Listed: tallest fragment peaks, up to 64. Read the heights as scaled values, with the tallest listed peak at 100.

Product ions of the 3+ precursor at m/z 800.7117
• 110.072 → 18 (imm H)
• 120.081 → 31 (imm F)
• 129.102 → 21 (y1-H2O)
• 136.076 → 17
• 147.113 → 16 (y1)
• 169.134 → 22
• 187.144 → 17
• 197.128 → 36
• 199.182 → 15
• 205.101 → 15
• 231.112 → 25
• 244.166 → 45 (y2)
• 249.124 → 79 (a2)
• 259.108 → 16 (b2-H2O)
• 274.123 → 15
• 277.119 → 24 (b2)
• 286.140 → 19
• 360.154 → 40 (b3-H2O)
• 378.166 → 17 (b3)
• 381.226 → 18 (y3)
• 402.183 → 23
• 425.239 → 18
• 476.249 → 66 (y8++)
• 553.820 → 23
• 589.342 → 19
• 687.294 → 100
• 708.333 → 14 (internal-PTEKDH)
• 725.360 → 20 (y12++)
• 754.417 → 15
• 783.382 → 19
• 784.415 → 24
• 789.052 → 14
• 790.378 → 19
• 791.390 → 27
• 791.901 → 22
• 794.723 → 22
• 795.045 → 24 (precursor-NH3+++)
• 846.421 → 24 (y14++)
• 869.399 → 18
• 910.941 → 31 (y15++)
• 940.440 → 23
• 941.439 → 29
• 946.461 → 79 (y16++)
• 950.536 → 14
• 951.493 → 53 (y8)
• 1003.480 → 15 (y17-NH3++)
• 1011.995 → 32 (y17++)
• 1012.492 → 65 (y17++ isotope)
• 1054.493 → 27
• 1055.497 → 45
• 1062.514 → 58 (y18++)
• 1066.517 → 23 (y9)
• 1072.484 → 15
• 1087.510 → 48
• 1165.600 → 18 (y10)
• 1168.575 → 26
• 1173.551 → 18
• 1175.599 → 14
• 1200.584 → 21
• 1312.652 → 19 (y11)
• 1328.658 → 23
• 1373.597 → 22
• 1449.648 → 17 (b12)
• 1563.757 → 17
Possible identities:
1. EFTMAEIEHFVDPTEKDHPK (prob. 99%)
Molecular formula: C107H158N26O35S
Precursor mass error: +1.2 ppm
Intensity explained: 50%
Cleavages seen: 13 of 19
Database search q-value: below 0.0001
Taxon: Mus musculus
Measured neutral mass: 2399.113 Da

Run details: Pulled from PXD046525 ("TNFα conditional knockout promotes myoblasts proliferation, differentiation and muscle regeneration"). Organism of origin: Mus musculus. Proteolysis was carried out with trypsin. The peptide ions were fragmented by HCD; the mass spectrometer was Orbitrap Exploris 480.